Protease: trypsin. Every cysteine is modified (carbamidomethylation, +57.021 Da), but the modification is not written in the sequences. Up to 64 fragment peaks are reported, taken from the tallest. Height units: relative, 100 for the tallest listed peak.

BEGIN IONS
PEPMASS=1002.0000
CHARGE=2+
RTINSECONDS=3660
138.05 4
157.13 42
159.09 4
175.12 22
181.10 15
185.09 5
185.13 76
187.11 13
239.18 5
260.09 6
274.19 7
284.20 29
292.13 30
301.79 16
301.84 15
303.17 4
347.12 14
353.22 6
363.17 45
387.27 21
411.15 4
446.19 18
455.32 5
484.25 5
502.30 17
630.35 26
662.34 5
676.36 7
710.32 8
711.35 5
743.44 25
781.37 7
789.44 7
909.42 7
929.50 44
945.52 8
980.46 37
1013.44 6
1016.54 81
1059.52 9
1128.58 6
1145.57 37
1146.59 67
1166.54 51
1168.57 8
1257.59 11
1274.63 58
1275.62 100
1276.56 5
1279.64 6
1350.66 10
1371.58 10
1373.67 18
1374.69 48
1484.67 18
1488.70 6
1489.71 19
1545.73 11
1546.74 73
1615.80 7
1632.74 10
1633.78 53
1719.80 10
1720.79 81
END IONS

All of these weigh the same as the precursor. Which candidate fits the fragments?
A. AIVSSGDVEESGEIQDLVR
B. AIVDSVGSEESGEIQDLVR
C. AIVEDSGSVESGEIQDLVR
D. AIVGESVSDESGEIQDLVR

Answer: A (AIVSSGDVEESGEIQDLVR). Matching b and y ions: 16 for A, 13 for B, 12 for C and 12 for D.

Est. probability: 99%
Peak annotations: 175.12 y1; 274.19 y2; 387.27 y3; 502.30 y4; 630.35 y5; 743.44 y6; 929.50 y8; 1016.54 y9; 1145.57 y10; 1274.63 y11; 1373.67 y12; 1488.70 y13; 1545.73 y14; 1719.80 y16; 185.13 b2; 284.20 b3; 1257.59 y11-NH3; 353.22 b4-H2O; 1484.67 b15-NH3; 157.13 a2; 187.11 internal-VS; 260.09 internal-SGD; 347.12 internal-SSGD